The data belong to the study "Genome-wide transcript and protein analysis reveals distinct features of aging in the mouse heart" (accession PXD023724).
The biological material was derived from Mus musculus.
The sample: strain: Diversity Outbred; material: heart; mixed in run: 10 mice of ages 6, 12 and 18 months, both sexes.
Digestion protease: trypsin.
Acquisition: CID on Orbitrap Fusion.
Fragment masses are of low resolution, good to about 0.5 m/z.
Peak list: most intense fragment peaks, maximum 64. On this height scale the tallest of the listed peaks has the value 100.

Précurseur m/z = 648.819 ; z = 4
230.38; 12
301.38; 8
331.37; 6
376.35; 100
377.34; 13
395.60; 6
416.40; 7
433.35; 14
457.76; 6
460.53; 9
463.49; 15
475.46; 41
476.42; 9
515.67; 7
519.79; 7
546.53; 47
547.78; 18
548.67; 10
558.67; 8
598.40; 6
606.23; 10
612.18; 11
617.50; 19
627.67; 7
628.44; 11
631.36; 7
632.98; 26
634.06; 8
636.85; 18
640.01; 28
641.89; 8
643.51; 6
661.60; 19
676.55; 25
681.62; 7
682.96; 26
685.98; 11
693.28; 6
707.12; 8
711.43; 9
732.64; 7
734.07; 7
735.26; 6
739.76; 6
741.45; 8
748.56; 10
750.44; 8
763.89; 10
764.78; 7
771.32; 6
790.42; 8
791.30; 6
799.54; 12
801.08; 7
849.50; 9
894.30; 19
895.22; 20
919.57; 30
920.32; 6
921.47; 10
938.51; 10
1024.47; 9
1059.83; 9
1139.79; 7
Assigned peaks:
301.38  a1
331.37  y4²⁺
376.35  y1
377.34  y1 isotope
475.46  y2
546.53  y3
643.51  y4-H2O
661.60  y4
676.55  b4
685.98  y11²⁺
748.56  y5
763.89  y13²⁺
790.42  b5
849.50  y6
919.57  b6
Proposed sequence: [TMT6plex]-VM[Oxidation]AENEFGVGVPTETSDAVK[TMT6plex] and a calcium ion in place of two protons (+37.947 Da), position not fixed by the fragments [probable]
Source protein: Titin (Ttn, A2ASS6) | Taxon: Mus musculus | Observed mass: 2591.247 Da